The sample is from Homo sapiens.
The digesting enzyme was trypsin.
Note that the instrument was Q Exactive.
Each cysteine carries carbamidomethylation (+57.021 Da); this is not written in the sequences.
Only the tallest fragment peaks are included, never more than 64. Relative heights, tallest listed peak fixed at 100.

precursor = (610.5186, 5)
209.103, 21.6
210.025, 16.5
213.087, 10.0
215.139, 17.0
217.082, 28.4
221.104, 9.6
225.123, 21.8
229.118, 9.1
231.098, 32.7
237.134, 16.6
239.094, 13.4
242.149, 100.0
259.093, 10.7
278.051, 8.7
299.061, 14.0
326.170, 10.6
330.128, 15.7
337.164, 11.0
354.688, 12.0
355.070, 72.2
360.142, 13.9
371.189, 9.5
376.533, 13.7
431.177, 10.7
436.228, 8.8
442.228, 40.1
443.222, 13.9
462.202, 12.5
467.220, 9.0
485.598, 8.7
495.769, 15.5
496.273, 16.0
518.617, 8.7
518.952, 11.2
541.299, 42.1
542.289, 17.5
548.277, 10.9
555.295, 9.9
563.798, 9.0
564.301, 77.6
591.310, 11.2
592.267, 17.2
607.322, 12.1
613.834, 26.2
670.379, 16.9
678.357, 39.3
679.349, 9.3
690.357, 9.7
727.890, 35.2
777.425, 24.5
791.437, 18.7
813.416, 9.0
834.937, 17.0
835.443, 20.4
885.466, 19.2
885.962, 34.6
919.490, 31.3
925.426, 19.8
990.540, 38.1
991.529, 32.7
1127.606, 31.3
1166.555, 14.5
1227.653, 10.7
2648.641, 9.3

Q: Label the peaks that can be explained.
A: 209.103 -> int HA; 213.087 -> int TE-H2O; 215.139 -> int IT; 217.082 -> int TD; 225.123 -> b2-NH3; 229.118 -> int VE; 231.098 -> int TE; 237.134 -> int VH; 242.149 -> b2; 259.093 -> int EE; 330.128 -> int DVD; 337.164 -> int HAQ; 354.688 -> b6^2+; 360.142 -> int TEE; 371.189 -> y3; 376.533 -> y10^3+; 431.177 -> int TDVD; 436.228 -> int VHAQ; 442.228 -> y4; 485.598 -> y13^3+; 495.769 -> y9^2+; 496.273 -> y9^2+ M+1; 518.617 -> y14^3+; 518.952 -> y14^3+ M+1; 541.299 -> y5; 555.295 -> y10-H2O^2+; 564.301 -> y10^2+; 607.322 -> b5; 613.834 -> y11^2+; 670.379 -> y12^2+; 678.357 -> y6; 690.357 -> b6-H2O; 727.890 -> y13^2+; 777.425 -> y14^2+; 791.437 -> y7; 834.937 -> y15^2+; 835.443 -> y15^2+ M+1; 885.466 -> y16^2+; 885.962 -> y16^2+ M+1; 919.490 -> y8; 990.540 -> y9; 1127.606 -> y10; 1166.555 -> b10

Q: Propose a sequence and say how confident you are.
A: LQVEHTVTEEITDVDLVHAQIHVAEGR(+10.01) 0.98

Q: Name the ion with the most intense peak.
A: The signal at m/z 242.149 corresponds to b2, namely the first 2 residues (LQ), charge 1+.

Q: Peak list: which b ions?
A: b2, b5, b6 and b10.

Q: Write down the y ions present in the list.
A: y3, y4, y5, y6, y7, y8, y9, y10, y11, y12, y13, y14, y15 and y16.

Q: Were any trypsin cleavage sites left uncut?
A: No missed sites.